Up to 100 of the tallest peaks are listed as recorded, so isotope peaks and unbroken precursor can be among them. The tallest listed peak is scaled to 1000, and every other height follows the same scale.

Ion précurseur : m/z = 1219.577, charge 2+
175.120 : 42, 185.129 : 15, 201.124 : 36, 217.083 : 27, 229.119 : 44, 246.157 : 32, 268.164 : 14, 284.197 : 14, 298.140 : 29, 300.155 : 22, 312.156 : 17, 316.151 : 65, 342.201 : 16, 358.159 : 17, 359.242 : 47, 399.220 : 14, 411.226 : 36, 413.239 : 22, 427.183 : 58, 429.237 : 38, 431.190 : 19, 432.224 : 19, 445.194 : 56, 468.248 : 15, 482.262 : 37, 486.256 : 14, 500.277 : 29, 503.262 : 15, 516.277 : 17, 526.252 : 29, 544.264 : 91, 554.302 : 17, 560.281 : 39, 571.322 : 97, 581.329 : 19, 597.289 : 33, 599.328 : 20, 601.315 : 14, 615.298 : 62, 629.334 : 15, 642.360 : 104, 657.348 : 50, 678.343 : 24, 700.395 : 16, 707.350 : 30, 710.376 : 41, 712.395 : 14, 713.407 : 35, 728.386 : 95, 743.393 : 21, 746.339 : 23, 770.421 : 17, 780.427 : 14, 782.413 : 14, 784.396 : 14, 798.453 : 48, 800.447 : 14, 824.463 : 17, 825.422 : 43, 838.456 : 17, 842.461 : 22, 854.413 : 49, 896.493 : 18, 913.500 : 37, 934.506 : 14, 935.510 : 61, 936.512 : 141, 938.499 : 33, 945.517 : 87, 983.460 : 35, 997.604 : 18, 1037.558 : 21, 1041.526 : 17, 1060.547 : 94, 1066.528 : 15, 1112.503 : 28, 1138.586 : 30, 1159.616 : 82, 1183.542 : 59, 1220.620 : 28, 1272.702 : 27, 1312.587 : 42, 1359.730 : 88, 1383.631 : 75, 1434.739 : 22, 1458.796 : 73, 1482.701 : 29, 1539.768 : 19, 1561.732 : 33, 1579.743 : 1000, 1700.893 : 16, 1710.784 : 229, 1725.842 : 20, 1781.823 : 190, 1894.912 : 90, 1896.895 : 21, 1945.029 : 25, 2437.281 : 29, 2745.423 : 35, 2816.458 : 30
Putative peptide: DISEVLAMPVAEAEEFFGAGEAR [99%]
Mods: none; Molecular formula: C107H164N26O37S; Calculated mass: 2437.1471 Da; Intensity explained: 58%; Bonds covered: 20 of 22; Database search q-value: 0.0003; Protein match: UvrABC system protein A (uvrA2, A0ABY3Z1G7); Organism: Streptomyces rimosus; Order not shown by the fragments: D1-I2, G20-E21
Peak labels: y1 (175.120) | y2 (246.157) | y4 (432.224) | y5 (503.262) | y6 (560.281) | y7 (707.350) | y8 (854.413) | y9 (983.460) | y10 (1112.503) | y11 (1183.542) | y12 (1312.587) | y13 (1383.631) | y14 (1482.701) | y15 (1579.743) | y16 (1710.784) | y17 (1781.823) | y18 (1894.912) | b2 (229.119) | b3 (316.151) | b4 (445.194) | b5 (544.264) | b6 (657.348) | b7 (728.386) | y15-H2O (1561.732) | b3-H2O (298.140) | b4-H2O (427.183) | b5-H2O (526.252) | b7-H2O (710.376) | a2 (201.124) | a7 (700.395) | int LA (185.129) | int SE (217.083) | int VLA (284.197) | int VAE (300.155) | int EVL (342.201) | int EVLA (413.239) | int ISEV (429.237) | int PVAEA (468.248) | int PVAEAE (597.289)

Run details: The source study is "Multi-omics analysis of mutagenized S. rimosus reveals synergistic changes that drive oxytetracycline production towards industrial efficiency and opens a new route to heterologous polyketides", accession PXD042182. The sample was taken from Streptomyces rimosus subsp. rimosus. The sample: material: cells. Proteins were proteolysed with trypsin. Instrument for these spectra: Q Exactive HF. Fragments with a clear isotope pattern were recalculated as singly charged ions.